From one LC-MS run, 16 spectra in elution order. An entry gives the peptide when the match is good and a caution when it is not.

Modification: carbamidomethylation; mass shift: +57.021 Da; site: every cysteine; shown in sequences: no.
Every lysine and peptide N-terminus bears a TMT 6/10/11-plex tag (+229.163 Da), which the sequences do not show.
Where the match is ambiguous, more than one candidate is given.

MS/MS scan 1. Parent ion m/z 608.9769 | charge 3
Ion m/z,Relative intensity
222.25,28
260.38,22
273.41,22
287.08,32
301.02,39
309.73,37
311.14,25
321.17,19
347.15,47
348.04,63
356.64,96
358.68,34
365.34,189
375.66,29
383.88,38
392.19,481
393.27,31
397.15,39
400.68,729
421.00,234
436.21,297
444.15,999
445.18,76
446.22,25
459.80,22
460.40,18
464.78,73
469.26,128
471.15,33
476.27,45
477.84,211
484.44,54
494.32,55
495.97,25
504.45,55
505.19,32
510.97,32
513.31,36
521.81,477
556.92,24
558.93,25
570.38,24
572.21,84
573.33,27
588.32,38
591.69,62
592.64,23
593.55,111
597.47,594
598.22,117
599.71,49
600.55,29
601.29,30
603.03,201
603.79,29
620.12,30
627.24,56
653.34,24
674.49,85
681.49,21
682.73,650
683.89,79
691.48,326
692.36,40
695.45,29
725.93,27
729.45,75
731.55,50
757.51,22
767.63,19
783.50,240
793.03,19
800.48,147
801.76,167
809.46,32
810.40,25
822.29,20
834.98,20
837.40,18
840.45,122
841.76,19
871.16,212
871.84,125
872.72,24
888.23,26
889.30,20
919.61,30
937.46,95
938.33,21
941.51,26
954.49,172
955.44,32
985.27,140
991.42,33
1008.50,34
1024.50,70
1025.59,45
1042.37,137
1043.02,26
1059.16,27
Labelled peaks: y4 444.15, b5(2+) 400.68, b11-18(2+) 682.73, y7(2+) 392.19, b8(2+) 521.81, b11(2+) 691.48, b6(2+) 436.21, y7 or b13(2+) 783.50, y8(2+) 421.00, y9(2+) 477.84, precursor-18(3+) 603.03, b4(2+) 365.34, y9 954.49, b5 800.48, b7 985.27, b8 1042.37, y8 840.45, y9-17 937.46, y5 572.21, b4 729.45, y3 347.15, y9 iso1 955.44, b3 601.29, y9-17 iso1 938.33
Sequences that fit: {"ENQQAANGPNQPSAR(+14.02)": "85%"}

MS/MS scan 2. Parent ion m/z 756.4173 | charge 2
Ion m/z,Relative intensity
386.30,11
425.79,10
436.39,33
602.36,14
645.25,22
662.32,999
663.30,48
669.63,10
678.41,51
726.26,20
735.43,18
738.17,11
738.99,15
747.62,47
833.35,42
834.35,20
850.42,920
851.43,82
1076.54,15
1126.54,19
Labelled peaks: y5 662.32, b5 850.42, b5 iso1 851.43, y5 iso1 663.30, precursor-18(2+) 747.62, b5-17 833.35, y3 436.39, y5-17 645.25, b5-17 iso1 834.35, b4 735.43, b7 1076.54, b1 386.30
Sequences that fit: {"RLHVDPENFR": "99%"}

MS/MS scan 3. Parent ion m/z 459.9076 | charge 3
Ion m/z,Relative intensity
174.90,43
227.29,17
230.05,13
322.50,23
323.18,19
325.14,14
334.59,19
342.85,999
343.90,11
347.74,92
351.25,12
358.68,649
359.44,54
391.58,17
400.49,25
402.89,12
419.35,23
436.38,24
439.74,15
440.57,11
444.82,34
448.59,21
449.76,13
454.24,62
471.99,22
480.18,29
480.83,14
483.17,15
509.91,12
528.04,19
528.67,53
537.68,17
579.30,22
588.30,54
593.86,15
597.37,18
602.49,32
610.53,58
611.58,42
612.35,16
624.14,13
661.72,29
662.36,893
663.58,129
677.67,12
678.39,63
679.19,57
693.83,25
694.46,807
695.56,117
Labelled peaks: y5(2+) 342.85, b4 694.46, b4 iso1 695.56, b4(2+) 347.74, b7(2+) 528.67, b8(2+) 602.49, b2 480.18, y3 436.38, b6(2+) 471.99, b3 579.30
Sequences that fit: {"LHVDPENFR plus a sodium ion in place of a proton (+21.982 Da), site not determined": "90%"}

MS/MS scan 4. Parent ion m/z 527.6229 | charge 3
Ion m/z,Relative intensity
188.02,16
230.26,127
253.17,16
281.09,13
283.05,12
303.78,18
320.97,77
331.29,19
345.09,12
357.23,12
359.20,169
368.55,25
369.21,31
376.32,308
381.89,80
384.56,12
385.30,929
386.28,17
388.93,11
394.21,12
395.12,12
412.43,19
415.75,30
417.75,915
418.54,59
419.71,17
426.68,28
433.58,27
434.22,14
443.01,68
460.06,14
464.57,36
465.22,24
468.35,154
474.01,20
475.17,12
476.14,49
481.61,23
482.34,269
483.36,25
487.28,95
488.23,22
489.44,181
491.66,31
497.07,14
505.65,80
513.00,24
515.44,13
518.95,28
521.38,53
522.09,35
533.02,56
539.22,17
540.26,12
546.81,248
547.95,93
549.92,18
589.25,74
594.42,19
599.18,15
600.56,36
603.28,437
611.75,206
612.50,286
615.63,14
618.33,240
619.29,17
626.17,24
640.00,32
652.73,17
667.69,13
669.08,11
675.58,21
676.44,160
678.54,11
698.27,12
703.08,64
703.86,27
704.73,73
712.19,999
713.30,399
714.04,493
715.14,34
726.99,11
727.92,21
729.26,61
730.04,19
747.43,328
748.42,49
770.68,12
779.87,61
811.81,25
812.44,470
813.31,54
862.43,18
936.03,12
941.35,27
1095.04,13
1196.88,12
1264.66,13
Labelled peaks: y4(2+) 385.30, b5 812.44, b8(2+) 603.28, y1 376.32, b7(2+) 546.81, y8(2+) 611.75, y2 489.44, b1 359.20, b2 487.28, b5 iso1 813.31, b6 941.35, b2 iso1 488.23
Sequences that fit: {"EQPLDEELK, carrying a sodium ion in place of a proton (+21.982 Da) at an undetermined site": "90%"}

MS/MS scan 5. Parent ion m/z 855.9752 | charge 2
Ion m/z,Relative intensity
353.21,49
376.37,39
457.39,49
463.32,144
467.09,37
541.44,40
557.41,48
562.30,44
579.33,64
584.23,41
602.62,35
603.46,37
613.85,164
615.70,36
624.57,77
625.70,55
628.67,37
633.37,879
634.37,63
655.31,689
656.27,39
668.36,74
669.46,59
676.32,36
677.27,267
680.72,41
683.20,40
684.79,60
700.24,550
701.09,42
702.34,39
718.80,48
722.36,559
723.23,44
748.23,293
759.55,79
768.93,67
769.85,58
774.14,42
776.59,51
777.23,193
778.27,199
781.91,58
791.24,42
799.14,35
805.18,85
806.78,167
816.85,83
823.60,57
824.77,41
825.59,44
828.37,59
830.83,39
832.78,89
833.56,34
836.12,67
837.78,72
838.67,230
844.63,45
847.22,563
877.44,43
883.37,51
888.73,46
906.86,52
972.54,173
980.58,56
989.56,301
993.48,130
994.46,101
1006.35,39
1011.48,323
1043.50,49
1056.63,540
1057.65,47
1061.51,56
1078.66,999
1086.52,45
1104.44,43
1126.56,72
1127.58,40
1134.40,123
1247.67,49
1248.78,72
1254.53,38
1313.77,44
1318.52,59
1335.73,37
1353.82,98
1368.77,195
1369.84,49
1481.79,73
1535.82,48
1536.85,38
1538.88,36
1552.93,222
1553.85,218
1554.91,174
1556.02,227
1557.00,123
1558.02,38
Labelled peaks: nothing assigned
Sequences that fit: none found

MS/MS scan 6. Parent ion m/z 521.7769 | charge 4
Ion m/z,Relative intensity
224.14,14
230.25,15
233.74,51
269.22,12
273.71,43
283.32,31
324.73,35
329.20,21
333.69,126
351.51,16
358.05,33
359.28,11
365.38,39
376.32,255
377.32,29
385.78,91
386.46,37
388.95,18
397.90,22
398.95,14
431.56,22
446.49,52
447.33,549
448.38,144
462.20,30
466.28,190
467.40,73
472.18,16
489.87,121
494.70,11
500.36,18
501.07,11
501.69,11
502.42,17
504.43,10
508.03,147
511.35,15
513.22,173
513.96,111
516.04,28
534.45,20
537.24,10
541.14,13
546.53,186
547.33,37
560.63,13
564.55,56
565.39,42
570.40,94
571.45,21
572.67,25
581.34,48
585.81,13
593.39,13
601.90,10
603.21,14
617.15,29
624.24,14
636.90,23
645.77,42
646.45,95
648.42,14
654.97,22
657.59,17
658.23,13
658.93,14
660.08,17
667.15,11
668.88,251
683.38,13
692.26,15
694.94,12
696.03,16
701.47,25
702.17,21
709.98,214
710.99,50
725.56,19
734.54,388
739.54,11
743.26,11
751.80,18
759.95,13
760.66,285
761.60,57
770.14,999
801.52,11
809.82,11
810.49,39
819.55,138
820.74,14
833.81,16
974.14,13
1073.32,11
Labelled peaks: b11(2+) 770.14, y2 447.33, b10(2+) 734.54, y11(2+) 760.66, y1 376.32, b9(2+) 668.88, y10(2+) 709.98, b2 466.28, y3 546.53, y7(2+) 513.22, y2 iso1 448.38, b12(2+) 819.55, b4(2+) 333.69, b2 iso1 467.40, b2(2+) 233.74, y8(2+) 581.34, y3(2+) 273.71, y9(2+) 645.77, b3(2+) 283.32, y1 iso1 377.32, b5(2+) 397.90, b1 329.20
Sequences that fit: {"VHVTQEDFEMAVAK, carrying a sodium ion in place of a proton (+21.982 Da) at an undetermined site": "90%"}

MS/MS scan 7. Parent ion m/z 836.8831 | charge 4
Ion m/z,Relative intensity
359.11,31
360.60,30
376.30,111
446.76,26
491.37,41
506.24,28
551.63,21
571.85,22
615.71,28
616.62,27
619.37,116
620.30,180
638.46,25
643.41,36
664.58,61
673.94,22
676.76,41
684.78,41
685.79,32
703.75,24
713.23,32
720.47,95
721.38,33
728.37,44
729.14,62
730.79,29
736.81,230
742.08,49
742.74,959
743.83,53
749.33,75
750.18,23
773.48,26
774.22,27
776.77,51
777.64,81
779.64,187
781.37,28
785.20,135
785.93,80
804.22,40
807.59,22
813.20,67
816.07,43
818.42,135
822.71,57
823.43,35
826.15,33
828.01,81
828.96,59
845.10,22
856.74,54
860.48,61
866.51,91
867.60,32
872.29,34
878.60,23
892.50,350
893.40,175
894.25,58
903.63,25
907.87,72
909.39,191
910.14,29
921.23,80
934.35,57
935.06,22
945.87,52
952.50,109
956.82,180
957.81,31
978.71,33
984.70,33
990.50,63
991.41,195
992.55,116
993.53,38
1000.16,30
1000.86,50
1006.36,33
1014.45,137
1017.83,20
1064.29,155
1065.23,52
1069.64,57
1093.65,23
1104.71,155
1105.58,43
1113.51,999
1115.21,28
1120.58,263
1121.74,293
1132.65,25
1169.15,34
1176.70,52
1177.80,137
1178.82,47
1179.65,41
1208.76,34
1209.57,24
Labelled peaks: y17(3+) 742.74, b6 892.50, b8 1120.58, b7 991.41, y3 620.30, y14(2+) 956.82, b6 iso1 893.40, y16(2+) 1064.29, y18(2+) 1177.80, y19(3+) 818.42, b3 619.37, y1 376.30, b4 720.47, y10(2+) or b5 777.64, y13(2+) 921.23, y4 749.33, y5-18 860.48, y2 491.37, b4 iso1 721.38, b2 506.24, y4 iso1 750.18
Sequences that fit: {"EFITGDVEPTDAESAWHSENEEEDK + a sodium ion in place of a proton (+21.982 Da) (site open)": "90%"}

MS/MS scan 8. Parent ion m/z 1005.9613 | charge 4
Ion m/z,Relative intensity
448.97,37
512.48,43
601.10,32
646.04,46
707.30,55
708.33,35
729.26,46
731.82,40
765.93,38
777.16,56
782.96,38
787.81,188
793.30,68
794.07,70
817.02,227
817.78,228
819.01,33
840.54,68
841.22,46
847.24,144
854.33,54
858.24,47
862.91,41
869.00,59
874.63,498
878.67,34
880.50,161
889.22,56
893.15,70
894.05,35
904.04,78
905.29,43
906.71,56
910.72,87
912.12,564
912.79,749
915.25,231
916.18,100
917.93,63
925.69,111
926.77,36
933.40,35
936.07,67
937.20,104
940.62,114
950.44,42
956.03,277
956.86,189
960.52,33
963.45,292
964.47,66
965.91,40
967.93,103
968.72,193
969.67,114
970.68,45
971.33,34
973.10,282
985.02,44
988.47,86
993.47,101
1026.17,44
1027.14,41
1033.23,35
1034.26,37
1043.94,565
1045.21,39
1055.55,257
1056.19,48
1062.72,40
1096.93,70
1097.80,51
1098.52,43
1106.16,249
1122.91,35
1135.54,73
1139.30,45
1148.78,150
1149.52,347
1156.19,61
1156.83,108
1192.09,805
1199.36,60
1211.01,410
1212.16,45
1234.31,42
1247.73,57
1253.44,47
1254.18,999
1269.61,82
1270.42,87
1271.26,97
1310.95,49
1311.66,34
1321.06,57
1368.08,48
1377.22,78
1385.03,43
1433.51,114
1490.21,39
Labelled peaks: b8-18 1149.52, y8 915.25, b14(2+) 968.72, b23(2+) 1433.51, y8 iso1 916.18, y11 or b20(2+) 1269.61, y7 858.24, y6 729.26
Sequences that fit: {"AACEQLHQQQQQQQEETTAATLLLQGEEEGEED + a sodium ion in place of a proton (+21.982 Da) (site open)": "40%"}

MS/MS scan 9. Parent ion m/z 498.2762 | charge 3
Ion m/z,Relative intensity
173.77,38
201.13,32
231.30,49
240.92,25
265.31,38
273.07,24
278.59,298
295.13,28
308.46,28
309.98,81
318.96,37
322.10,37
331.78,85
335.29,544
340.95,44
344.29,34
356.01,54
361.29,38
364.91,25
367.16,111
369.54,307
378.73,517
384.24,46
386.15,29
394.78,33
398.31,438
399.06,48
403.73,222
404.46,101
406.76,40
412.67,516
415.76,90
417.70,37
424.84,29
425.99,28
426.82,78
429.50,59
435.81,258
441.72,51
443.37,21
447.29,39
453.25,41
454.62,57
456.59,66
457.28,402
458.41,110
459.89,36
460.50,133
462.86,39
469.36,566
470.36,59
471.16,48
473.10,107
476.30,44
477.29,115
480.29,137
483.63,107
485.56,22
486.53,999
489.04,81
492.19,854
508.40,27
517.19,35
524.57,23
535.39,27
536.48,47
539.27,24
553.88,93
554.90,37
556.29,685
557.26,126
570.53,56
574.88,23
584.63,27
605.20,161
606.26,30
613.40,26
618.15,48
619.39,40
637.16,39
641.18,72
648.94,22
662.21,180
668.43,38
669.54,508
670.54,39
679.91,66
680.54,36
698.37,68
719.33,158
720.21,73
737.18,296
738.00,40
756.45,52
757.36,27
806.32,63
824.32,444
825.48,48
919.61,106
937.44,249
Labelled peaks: precursor-18(3+) 492.19, b3 556.29, y9(2+) 469.36, b4(2+) 335.29, b5(2+) 378.73, y8(2+) 412.67, b4 669.54, y8 824.32, b6-18(2+) 398.31, b2 457.28, y7(2+) 369.54, y7 737.18, b7(2+) 435.81, y9 937.44, y8-18(2+) 403.73, y5-18 605.20, y7-18 719.33, b3 iso1 557.26, b2 iso1 458.41, y6-18(2+) 331.78, y7-18 iso1 720.21, b5 756.45, y8 iso1 825.48, y3 453.25, y7 iso1 738.00, b4 iso1 670.54, y2 322.10, b5 iso1 757.36, b3-17 539.27
Sequences that fit: {"NIVLSGGS(-18.01)TMFR": "65%", "NIVLSGGST(-18.01)MFR": "15%"}

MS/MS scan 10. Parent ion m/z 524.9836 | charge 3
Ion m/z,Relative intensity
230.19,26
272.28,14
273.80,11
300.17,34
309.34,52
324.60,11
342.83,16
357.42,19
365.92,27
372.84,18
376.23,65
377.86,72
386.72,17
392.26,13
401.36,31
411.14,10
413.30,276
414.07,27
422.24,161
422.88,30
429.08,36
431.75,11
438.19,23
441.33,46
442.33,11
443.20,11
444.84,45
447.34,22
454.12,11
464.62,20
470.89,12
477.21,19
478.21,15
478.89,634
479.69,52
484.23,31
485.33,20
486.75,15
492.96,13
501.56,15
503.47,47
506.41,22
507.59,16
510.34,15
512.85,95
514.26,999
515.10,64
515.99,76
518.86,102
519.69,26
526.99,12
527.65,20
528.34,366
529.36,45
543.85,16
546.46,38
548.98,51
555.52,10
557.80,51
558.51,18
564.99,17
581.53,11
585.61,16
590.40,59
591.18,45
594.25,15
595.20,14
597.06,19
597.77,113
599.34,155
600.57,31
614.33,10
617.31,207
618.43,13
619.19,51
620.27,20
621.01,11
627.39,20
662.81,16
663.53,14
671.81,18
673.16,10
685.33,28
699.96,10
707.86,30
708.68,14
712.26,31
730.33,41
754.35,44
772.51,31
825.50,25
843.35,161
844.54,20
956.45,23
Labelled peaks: b9(2+) 514.26, b8(2+) 478.89, b7-18(2+) 413.30, y4 617.31, b7 843.35, b7(2+) 422.24, b11(2+) or y4-18 599.34, precursor-18(3+) 518.86, y1 376.23, b10(2+) 557.80, y2-18 441.33, y7(2+) 444.84, y5 730.33, y6(2+) 401.36, b6 772.51, b5 685.33, b8 956.45, b7 iso1 844.54, y4 iso1 618.43, y2-18 iso1 442.33
Sequences that fit: {"AEALASAIAST(-18.01)K": "85%", "AEALASAIAS(-18.01)TK": "5%"}

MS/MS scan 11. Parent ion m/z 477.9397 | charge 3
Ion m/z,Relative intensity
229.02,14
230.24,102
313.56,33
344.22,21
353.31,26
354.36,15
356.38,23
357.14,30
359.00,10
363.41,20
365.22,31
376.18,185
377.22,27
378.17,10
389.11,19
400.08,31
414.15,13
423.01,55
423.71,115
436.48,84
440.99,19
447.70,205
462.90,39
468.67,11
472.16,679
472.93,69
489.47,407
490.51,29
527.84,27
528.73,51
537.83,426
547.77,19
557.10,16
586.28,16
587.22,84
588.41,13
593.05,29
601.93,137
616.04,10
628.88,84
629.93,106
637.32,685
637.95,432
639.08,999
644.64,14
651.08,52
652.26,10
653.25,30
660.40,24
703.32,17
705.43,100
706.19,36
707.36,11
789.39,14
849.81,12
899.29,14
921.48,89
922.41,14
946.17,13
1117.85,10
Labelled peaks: y2 489.47, y1 376.18, y6-18(2+) 462.90, y4(2+) 363.41
Sequences that fit: {"FLGCVDIK plus a sodium ion in place of a proton (+21.982 Da), site not determined": "90%"}

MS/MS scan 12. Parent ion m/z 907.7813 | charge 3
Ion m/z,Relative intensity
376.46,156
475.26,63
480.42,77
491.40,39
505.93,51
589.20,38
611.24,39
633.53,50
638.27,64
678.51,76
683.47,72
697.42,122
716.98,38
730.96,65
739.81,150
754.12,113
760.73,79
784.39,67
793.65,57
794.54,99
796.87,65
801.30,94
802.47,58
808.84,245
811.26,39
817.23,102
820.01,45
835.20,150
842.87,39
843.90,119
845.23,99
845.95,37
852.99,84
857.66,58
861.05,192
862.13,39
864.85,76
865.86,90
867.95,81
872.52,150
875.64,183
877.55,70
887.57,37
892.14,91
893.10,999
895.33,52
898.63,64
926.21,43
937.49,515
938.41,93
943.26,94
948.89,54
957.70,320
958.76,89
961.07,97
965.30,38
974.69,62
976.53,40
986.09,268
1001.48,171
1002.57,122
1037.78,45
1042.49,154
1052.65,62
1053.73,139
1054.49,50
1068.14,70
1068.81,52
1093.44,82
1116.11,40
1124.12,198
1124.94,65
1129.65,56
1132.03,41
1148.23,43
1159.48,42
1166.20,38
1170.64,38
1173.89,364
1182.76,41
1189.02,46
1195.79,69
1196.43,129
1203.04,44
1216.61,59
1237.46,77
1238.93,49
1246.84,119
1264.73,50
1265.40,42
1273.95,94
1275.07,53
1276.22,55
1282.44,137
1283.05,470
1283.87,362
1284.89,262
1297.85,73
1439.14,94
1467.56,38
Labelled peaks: b13(2+) 893.10, y6 937.49, b18(2+) 1173.89, b14(2+) 957.70, b15(2+) 986.09, y5 808.84, b17(2+) 1124.12, y13(2+) 861.05, b6 1001.48, y1 or y4(2+) 376.46, y16(2+) 1042.49, b5 872.52, y10(2+) 739.81, y18(2+) 1196.43, b6 iso1 1002.57, y15(2+) 961.07, b4 801.30, y6 iso1 938.41, b3 638.27, b4 iso1 802.47, b7 1129.65, b2 491.40
Sequences that fit: {"TCFYAEQGGQIYDEGYLVK with a sodium ion in place of a proton (+21.982 Da) (unlocalised)": "90%"}

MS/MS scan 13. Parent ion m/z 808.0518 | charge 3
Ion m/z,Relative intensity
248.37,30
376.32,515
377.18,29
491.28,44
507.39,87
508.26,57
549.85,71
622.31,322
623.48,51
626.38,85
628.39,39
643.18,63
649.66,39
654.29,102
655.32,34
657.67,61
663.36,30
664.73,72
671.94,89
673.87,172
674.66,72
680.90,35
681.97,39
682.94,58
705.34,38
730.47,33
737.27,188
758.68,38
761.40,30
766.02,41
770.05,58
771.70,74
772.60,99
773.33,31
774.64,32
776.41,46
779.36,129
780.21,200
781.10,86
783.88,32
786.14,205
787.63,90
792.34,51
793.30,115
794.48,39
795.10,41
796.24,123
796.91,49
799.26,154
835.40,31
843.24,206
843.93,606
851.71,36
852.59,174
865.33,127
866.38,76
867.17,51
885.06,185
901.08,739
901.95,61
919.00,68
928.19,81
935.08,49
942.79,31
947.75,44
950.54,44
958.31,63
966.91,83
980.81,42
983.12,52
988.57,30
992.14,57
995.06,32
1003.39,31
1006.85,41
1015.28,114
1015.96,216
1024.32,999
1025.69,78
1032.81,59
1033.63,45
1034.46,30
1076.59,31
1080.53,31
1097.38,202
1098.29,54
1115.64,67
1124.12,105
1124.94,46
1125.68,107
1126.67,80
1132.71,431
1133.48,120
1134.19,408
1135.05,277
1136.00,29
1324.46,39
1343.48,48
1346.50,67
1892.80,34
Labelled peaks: b15(2+) 1024.32, b13(2+) 901.08, y1 376.32, y3 622.31, y15(2+) 1015.96, b12(2+) 843.24, b11(2+) 786.14, y4 737.27, y13(2+) 885.06, y5 852.59, y9(2+) 673.87, y11(2+) 779.36, b5 865.33, b3 654.29, b2 507.39, a3 626.38, b14(2+) 966.91, b5 iso1 866.38, y9 1346.50, y3 iso1 623.48, y2 491.28, b3 iso1 655.32, b7 1076.59, y6 1003.39, y1 iso1 377.18
Sequences that fit: {"YNFPNPNPFVEDDMDK with a sodium ion in place of a proton (+21.982 Da); the site is not settled": "90%"}

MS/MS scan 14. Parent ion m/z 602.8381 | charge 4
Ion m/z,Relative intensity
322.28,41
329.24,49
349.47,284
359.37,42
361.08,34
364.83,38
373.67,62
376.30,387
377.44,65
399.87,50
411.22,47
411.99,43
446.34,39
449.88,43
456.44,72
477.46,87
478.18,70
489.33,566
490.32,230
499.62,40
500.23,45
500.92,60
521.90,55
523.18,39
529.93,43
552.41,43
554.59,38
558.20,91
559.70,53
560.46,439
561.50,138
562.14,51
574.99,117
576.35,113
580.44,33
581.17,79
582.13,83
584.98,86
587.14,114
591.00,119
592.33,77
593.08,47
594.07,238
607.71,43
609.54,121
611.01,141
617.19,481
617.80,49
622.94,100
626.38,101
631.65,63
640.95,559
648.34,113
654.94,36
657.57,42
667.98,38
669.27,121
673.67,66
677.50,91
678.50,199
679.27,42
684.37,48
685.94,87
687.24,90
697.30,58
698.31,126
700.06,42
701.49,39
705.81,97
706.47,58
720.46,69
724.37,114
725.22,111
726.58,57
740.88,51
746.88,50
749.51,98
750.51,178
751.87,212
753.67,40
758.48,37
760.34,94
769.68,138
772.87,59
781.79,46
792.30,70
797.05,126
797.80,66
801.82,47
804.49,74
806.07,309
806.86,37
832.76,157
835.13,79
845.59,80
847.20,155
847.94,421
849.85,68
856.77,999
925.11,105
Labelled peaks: b14(2+) 856.77, y2 489.33, y3 560.46, y1 376.30, b13(2+) 806.07, y4(2+) 349.47, y2 iso1 490.32, y3 iso1 561.50, b13-18(2+) 797.05, b4 648.34, b15(2+) 925.11, b12(2+) 749.51, b11(2+) 705.81, y1 iso1 377.44
Sequences that fit: {"SALFAQINQGESITHALK with a sodium ion in place of a proton (+21.982 Da); the site is not settled": "90%"}

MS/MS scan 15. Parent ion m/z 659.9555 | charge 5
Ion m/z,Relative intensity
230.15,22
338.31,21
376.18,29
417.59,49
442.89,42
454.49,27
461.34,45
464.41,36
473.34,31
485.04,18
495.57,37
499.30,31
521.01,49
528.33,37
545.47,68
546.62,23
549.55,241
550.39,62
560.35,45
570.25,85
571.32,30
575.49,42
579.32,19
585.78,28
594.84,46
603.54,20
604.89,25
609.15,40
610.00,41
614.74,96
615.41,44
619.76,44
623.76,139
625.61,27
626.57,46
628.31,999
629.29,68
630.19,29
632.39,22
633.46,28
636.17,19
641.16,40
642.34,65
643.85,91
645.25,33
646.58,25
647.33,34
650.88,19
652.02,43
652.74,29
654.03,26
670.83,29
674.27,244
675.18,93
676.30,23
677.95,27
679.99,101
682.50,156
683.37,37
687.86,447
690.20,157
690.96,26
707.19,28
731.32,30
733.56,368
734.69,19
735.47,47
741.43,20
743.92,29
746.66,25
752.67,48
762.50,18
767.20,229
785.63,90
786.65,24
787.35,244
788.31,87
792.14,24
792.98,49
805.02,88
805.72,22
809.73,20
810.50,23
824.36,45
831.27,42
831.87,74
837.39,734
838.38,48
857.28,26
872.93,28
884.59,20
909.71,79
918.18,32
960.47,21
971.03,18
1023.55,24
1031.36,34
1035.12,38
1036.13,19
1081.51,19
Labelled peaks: nothing assigned
Sequences that fit: unknown

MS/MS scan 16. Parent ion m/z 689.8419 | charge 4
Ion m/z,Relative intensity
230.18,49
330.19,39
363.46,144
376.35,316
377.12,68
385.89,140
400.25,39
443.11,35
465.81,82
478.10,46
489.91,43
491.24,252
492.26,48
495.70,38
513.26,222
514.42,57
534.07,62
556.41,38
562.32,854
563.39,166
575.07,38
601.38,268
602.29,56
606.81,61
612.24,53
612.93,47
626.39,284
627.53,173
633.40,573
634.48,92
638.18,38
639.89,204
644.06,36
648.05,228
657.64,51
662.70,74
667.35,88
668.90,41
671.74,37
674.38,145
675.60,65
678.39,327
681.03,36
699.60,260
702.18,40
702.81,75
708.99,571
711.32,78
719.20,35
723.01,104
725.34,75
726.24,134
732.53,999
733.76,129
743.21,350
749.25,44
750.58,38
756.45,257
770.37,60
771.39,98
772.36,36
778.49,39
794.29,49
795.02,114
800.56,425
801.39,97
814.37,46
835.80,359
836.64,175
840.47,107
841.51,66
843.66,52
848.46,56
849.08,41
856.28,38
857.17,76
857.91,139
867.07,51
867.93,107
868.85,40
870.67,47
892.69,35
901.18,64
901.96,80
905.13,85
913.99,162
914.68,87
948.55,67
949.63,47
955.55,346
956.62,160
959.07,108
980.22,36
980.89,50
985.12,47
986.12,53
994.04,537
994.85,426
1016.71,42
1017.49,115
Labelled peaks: y3 562.32, y4 633.40, b16(2+) 994.04, y12(2+) 800.56, y13(2+) 835.80, b7 955.55, y1 376.35, b4 626.39, y9(2+) or y14(3+) 601.38, y2 491.24, b10(2+) 648.05, b3 513.26, y3 iso1 563.39, b15(2+) 913.99, b7 iso1 956.62, y5(2+) 385.89, y15(2+) 959.07, b6 840.47, y11-18(2+) 723.01, y4 iso1 634.48, b15-18(2+) 905.13, y6(2+) 465.81, b6 iso1 841.51, y5 770.37, b3 iso1 514.42, y2 iso1 492.26, b2 400.25
Sequences that fit: {"VAILVDDMADTCGTICHAADK with a sodium ion in place of a proton (+21.982 Da) (unlocalised)": "90%"}

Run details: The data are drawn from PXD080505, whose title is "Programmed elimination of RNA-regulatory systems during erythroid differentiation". The study covers Homo sapiens and Mus musculus. The study asks how the CTLH (GID) ubiquitin ligase complex, directed by YPEL5, eliminates RNA-regulatory proteins during late erythropoiesis. These runs are the 12 basic reversed-phase fractions of one TMT-multiplexed proteomics experiment on sorted blood reticulocytes, apparently comparing mice deficient in UBE2H or MAEA (CTLH pathway components) with controls. Sample conditions: material: sorted blood reticulocytes; method: TMT multiplexed, SPS-MS3 with FAIMS; fraction: BPRP fraction 04. The enzyme used for digestion was trypsin. Fragmentation mode: CID. Low-resolution MS/MS; allow 0.5 m/z on fragment masses.